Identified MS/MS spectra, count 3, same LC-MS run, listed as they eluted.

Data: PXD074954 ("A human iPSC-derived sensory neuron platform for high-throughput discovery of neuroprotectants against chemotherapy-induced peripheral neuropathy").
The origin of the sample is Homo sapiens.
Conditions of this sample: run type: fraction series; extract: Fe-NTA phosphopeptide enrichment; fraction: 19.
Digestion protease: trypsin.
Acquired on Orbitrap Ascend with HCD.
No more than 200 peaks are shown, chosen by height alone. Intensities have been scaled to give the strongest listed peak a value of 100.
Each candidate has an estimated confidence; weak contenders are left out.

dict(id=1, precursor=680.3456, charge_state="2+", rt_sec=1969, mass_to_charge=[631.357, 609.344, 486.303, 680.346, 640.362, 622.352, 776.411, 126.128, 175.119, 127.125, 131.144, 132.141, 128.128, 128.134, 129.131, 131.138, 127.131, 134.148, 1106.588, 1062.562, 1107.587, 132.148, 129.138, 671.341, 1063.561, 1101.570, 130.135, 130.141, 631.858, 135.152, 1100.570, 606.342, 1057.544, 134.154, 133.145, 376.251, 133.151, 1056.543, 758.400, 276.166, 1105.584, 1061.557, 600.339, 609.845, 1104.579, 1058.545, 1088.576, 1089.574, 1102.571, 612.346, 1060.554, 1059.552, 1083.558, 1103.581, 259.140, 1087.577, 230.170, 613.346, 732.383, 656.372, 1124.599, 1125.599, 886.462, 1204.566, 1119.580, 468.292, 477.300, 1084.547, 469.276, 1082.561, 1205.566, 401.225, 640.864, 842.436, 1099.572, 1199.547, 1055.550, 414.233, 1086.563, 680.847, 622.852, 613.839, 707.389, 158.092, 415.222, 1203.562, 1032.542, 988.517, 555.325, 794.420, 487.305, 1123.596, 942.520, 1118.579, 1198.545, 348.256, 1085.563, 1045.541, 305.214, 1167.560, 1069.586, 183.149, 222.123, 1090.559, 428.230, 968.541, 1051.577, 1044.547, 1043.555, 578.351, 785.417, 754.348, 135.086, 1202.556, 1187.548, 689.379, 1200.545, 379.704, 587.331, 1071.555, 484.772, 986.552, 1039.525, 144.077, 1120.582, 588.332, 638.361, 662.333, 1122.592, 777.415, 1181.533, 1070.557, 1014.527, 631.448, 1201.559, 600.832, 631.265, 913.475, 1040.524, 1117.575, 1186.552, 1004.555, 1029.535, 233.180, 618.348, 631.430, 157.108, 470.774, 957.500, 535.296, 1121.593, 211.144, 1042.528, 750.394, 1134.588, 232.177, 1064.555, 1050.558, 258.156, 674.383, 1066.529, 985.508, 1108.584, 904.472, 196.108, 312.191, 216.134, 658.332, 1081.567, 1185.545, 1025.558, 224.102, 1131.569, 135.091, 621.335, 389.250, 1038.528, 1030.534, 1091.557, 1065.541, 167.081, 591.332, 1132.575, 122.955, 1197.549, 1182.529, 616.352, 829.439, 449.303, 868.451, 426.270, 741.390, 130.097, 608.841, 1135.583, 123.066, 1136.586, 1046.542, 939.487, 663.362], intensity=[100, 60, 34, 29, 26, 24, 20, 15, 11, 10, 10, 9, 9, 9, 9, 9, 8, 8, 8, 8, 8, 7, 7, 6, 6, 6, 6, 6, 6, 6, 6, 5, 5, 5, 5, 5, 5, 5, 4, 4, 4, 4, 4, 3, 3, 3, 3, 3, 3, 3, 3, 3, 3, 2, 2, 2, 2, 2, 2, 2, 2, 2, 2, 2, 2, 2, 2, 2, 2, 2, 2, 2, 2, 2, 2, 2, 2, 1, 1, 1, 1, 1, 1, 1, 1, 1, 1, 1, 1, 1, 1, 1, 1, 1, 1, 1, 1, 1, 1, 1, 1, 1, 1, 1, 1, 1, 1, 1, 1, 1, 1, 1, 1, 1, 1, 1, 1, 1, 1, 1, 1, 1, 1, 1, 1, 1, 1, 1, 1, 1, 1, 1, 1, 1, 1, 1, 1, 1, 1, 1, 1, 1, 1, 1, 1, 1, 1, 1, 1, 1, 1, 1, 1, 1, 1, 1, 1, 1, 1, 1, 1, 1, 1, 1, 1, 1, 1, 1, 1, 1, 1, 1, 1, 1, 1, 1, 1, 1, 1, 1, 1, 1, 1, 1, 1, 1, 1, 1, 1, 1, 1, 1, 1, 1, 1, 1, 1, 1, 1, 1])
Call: [TMTpro]-ATETS[Phospho]PLTR
Confidence in the match: 99%
Marked peaks: 126.13 [reporter ion], 127.13 [reporter ion], 127.13 [reporter ion], 128.13 [reporter ion], 128.13 [reporter ion], 129.13 [reporter ion], 129.14 [reporter ion], 130.14 [reporter ion], 130.14 [reporter ion], 131.14 [reporter ion], 131.14 [reporter ion], 132.14 [reporter ion], 132.15 [reporter ion], 133.15 [reporter ion], 133.15 [reporter ion], 134.15 [reporter ion], 134.15 [reporter ion], 135.15 [reporter ion], 157.11 [y1-18], 158.09 [y1-17], 175.12 [y1], 183.15 [PL-28 internal], 211.14 [PL internal], 258.16 [y2-18], 259.14 [y2-17], 276.17 [y2], 305.21 [cleaved tag], 312.19 [PLT internal], 348.26 [a1], 376.25 [b1], 389.25 [y3], 449.30 [a2], 468.29 [y4-18], 469.28 [y4-17], 477.30 [b2], 486.30 [y4], 487.31 [y4 iso1], 555.33 [y5-98], 578.35 [a3], 606.34 [b3], 631.36 [prec-98^2], 631.86 [prec-98^2 iso1], 656.37 [y6-98], 671.34 [prec-18^2], 680.35 [prec^2], 680.85 [prec^2 iso1], 689.38 [b4-18], 707.39 [b4], 754.35 [y6], 776.41 [b5-98], 777.42 [b5-98 iso1], 785.42 [y7-98], 886.46 [y8-98], 986.55 [b7-98], 1167.56 [b8-18]

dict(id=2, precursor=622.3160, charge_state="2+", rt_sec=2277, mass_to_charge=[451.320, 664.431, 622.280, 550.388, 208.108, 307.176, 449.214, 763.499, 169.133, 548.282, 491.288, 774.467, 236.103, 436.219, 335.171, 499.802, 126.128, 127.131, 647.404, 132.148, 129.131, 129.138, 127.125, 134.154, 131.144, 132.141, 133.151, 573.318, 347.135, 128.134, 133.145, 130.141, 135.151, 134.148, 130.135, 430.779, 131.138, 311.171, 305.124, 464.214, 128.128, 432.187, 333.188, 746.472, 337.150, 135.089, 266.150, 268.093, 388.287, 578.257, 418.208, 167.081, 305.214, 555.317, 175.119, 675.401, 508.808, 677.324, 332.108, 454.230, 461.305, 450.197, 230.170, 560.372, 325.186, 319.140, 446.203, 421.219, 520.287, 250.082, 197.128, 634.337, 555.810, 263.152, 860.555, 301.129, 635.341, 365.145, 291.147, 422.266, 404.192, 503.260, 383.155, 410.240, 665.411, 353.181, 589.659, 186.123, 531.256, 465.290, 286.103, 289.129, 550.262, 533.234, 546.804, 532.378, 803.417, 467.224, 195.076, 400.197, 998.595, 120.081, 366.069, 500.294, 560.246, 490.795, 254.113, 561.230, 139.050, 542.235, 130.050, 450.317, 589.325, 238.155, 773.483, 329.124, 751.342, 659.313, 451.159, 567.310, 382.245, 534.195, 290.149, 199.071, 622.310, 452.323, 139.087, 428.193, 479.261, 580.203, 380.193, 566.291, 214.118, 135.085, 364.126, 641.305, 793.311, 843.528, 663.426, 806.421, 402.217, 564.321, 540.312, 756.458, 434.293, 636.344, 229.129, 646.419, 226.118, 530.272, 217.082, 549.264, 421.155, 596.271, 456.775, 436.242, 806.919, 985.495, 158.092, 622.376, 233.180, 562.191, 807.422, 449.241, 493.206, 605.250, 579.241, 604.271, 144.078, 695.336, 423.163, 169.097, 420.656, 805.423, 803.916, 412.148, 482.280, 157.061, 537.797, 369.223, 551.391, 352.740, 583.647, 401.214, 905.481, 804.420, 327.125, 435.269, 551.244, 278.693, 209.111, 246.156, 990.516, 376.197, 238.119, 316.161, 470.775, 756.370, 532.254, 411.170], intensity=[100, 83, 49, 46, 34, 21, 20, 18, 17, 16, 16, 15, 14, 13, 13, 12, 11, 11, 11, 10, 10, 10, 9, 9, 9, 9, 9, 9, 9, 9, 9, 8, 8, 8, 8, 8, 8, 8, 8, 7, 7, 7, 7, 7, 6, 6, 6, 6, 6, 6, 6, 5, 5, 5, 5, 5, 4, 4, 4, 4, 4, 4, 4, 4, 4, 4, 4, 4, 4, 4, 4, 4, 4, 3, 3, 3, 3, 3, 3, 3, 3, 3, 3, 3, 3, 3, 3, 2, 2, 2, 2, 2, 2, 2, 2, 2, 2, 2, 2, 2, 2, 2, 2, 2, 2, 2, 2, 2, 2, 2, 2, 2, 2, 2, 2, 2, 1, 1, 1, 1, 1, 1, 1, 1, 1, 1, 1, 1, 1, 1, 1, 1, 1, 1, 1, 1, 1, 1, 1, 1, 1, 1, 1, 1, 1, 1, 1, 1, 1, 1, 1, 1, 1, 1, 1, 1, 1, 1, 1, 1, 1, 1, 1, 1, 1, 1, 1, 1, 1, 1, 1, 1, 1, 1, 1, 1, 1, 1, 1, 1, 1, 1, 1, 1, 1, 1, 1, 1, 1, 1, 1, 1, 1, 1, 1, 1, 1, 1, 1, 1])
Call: [Acetyl]-SSS[Phospho]PVNVK[TMTpro]
Confidence in the match: 95%
Marked peaks: 126.13 [reporter ion], 127.13 [reporter ion], 127.13 [reporter ion], 128.13 [reporter ion], 128.13 [reporter ion], 129.13 [reporter ion], 129.14 [reporter ion], 130.14 [reporter ion], 130.14 [reporter ion], 131.14 [reporter ion], 131.14 [reporter ion], 132.14 [reporter ion], 132.15 [reporter ion], 133.15 [reporter ion], 133.15 [reporter ion], 134.15 [reporter ion], 134.15 [reporter ion], 135.15 [reporter ion], 169.13 [PV-28 internal], 186.12 [VN-28 internal], 197.13 [PV internal], 199.07 [b2-18], 214.12 [VN internal], 217.08 [b2], 286.10 [b3-98], 305.21 [cleaved tag], 311.17 [PVN internal], 364.13 [S[Phospho]PV internal], 366.07 [b3-18], 383.16 [b4-98], 410.24 [PVNV internal], 422.27 [y5-17^2], 430.78 [y5^2], 434.29 [y1-17], 451.16 [SS[Phospho]PV internal], 451.32 [y1], 452.32 [y1 iso1], 465.29 [y6-98^2], 508.81 [y7-98^2], 532.38 [y2-18], 550.39 [y2], 551.39 [y2 iso1], 562.19 [b5-18], 580.20 [b5], 596.27 [b6-98], 646.42 [y3-18], 647.40 [y3-17], 664.43 [y3], 695.34 [b7-98], 746.47 [y4-17], 763.50 [y4], 793.31 [b7], 843.53 [y5-17], 860.56 [y5]

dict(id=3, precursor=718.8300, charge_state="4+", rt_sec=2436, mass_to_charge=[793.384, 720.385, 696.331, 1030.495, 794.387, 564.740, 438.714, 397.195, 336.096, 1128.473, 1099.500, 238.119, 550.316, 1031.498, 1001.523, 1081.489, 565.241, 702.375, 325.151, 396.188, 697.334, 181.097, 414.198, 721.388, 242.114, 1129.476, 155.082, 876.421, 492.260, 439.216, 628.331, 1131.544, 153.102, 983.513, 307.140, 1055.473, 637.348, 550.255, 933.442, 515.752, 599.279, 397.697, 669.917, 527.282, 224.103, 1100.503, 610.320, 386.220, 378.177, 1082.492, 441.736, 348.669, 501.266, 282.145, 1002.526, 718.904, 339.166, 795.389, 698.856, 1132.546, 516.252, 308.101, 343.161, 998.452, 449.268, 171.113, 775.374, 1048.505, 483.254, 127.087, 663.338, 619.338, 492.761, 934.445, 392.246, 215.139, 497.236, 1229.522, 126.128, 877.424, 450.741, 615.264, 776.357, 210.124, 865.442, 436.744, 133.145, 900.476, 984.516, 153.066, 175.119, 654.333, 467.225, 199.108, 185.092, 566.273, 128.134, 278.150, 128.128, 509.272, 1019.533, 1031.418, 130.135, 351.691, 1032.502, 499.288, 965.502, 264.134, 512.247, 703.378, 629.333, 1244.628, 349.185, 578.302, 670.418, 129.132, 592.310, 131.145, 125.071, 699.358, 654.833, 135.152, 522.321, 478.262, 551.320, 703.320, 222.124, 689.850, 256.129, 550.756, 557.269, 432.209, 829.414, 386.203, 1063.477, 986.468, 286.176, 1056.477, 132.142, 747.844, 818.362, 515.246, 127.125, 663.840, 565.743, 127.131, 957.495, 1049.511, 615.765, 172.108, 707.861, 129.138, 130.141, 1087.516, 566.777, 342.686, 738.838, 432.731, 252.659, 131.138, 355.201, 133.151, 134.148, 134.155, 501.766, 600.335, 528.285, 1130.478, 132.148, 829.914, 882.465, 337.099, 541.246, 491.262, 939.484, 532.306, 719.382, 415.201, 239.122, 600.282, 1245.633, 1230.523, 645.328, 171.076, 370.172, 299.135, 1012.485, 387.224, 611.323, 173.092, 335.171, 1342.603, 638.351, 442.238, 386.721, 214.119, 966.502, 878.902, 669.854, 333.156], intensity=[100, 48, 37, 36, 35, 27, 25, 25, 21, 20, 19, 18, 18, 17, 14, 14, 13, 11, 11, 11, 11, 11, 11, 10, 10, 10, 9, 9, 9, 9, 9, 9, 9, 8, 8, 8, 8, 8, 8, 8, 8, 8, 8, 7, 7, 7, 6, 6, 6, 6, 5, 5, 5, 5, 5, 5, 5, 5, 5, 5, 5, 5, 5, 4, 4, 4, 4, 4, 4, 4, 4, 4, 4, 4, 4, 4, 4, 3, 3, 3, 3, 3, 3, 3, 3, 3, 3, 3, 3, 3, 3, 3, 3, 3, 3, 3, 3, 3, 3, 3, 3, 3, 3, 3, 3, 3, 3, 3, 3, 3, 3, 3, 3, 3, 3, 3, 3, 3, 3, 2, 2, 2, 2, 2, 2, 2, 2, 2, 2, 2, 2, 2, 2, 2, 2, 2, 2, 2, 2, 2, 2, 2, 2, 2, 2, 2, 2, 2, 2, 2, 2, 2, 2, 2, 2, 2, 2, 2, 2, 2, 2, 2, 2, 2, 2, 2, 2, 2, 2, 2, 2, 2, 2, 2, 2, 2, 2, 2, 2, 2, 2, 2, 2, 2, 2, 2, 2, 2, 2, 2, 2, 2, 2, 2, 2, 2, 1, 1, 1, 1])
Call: [TMTpro]-SGTST[Phospho]PTTPGSTAITPGT[Phospho]PPSYSSR
Confidence in the match: 95%
Marked peaks: 126.13 [reporter ion], 127.09 [PG-28 internal], 127.13 [reporter ion], 127.13 [reporter ion], 128.13 [reporter ion], 128.13 [reporter ion], 129.13 [reporter ion], 129.14 [reporter ion], 130.14 [reporter ion], 130.14 [reporter ion], 131.14 [reporter ion], 131.15 [reporter ion], 132.14 [reporter ion], 132.15 [reporter ion], 133.15 [reporter ion], 133.15 [reporter ion], 134.15 [reporter ion], 134.16 [reporter ion], 135.15 [reporter ion], 155.08 [PG internal], 171.11 [PT-28 internal], 173.09 [TA internal], 175.12 [y1], 181.10 [PT-18 internal], 185.09 [PS internal], 199.11 [PT internal], 215.14 [IT internal], 224.10 [PGS-18 internal], 238.12 [TPG-18 internal], 239.12 [TPG-18 internal iso1], 242.11 [PGS internal], 256.13 [TPG internal], 264.13 [PPS-18 internal], 282.15 [PPS internal], 286.18 [TAI internal], 336.10 [PGT[Phospho] internal], 337.10 [PGT[Phospho] internal iso1], 343.16 [TPGS internal], 348.67 [y6^2], 349.19 [y3], 387.22 [TAIT internal], 392.25 [b1], 397.20 [y7^2], 397.70 [y7^2 iso1], 414.20 [PGSTA internal], 415.20 [PGSTA internal iso1], 438.71 [y8-98^2], 439.22 [y8-98^2 iso1], 449.27 [b2], 467.23 [y9-98^2], 512.25 [y4], 515.75 [y10-98^2], 516.25 [y10-98^2 iso1], 522.32 [a3], 527.28 [PGSTAI internal], 528.29 [PGSTAI internal iso1], 532.31 [b3-18], 550.32 [b3], 551.32 [b3 iso1], 564.74 [y10^2], 565.24 [y10^2 iso1], 565.74 [y10^2 iso2], 566.27 [y11-98^2], 566.78 [y11-98^2 iso1], 599.28 [y5], 600.28 [y5 iso1], 615.26 [y11^2], 615.77 [y11^2 iso1], 619.34 [b4-18], 637.35 [b4], 638.35 [b4 iso1], 696.33 [y6], 697.33 [y6 iso1], 775.37 [y7-18], 776.36 [y7-17], 793.38 [y7], 794.39 [y7 iso1], 795.39 [y7 iso2], 818.36 [b5], 829.41 [y17-98^2], 829.91 [y17-98^2 iso1], 876.42 [y8-98], 877.42 [y8-98 iso1], 933.44 [y9-98], 934.45 [y9-98 iso1], 998.45 [b7-18], 1019.53 [b8-98], 1030.50 [y10-98], 1031.42 [y9], 1031.50 [y10-98 iso1], 1032.50 [y10-98 iso2], 1099.50 [b8-18], 1100.50 [b8-18 iso1], 1128.47 [y10], 1129.48 [y10 iso1], 1130.48 [y10 iso2], 1131.54 [y11-98], 1132.55 [y11-98 iso1], 1229.52 [y11], 1230.52 [y11 iso1], 1244.63 [y12-98], 1245.63 [y12-98 iso1], 1342.60 [y12]